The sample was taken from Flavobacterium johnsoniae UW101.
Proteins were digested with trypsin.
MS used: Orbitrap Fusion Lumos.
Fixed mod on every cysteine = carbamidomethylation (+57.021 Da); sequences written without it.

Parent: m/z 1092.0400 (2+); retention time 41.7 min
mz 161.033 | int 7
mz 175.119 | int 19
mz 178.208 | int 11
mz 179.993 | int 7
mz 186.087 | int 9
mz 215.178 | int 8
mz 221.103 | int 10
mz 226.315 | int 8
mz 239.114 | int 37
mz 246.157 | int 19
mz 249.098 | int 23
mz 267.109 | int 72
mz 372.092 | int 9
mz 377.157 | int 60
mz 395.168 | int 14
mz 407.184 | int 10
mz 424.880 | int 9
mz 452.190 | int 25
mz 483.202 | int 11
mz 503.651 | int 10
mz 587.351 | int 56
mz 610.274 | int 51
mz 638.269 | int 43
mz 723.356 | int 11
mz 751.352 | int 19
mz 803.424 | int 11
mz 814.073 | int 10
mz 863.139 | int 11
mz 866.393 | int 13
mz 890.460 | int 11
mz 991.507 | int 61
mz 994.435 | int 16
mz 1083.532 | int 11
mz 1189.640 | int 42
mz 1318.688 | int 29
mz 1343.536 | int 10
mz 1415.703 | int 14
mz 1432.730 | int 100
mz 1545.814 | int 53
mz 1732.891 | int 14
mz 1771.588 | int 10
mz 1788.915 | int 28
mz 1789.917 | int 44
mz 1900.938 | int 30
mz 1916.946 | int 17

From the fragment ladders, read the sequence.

Taking the precursor at m/z 1092.0400 with its charge of 2+, we get a neutral mass of 2182.065 Da.

The y ions, taken from the C-terminus, build up from water plus a proton (19.018):
y1 175.119: +156.101 = R
y2 246.157: +71.038 = A
y? 587.351: +341.194 = an open gap
y? 803.424: +216.073 = maybe D + T, or E + S; order not shown
y? 890.460: +87.036 = S
y? 991.507: +101.047 = T
y? 1189.640: +198.133 = possibly V + V
y? 1318.688: +129.048 = E
y? 1432.730: +114.042 = N
y? 1545.814: +113.084 = L/I
y? 1788.915: +243.101 = maybe D + Q, or E + N, or G + W; order not shown
Spacing between the final y ion and MH+: 394.16 = an open gap

b series from the N-terminal end, starting value H+ (1.007):
b2 267.109: +266.102 = maybe E + H; order not shown
b3 395.168: +128.059 = Q
b4 452.190: +57.022 = G
b5 638.269: +186.079 = W
b6 751.352: +113.083 = L/I
b8 994.435: +243.083 = maybe D + Q, or E + N, or G + W; order not shown

So far the sequence reads <266.102>QGWLNE<198.133>TS<216.073><341.194>AR, with masses in place of the unread parts. Any L could be I.

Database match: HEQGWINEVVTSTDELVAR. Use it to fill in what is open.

HE accounts for the 266.102 gap (calc. 266.102).
VV accounts for the 198.133 gap (calc. 198.137).
TD accounts for the 216.073 gap (calc. 216.075).
ELV accounts for the 341.194 gap (calc. 341.195).
Peptide mass: 2182.065 Da (calculated).

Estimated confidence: 99%
What each peak is: 175.12 (y1), 186.09 (internal QG), 239.11 (a2), 246.16 (y2), 249.10 (b2-H2O), 267.11 (b2), 377.16 (b3-H2O), 395.17 (b3), 452.19 (b4), 587.35 (y5), 610.27 (a5), 638.27 (b5), 723.36 (a6), 751.35 (b6), 803.42 (y7), 890.46 (y8), 991.51 (y9), 994.44 (b8), 1083.53 (prec-NH3^2+), 1189.64 (y11), 1318.69 (y12), 1415.70 (y13-NH3), 1432.73 (y13), 1545.81 (y14), 1788.92 (y16), 1789.92 (y16 isotope)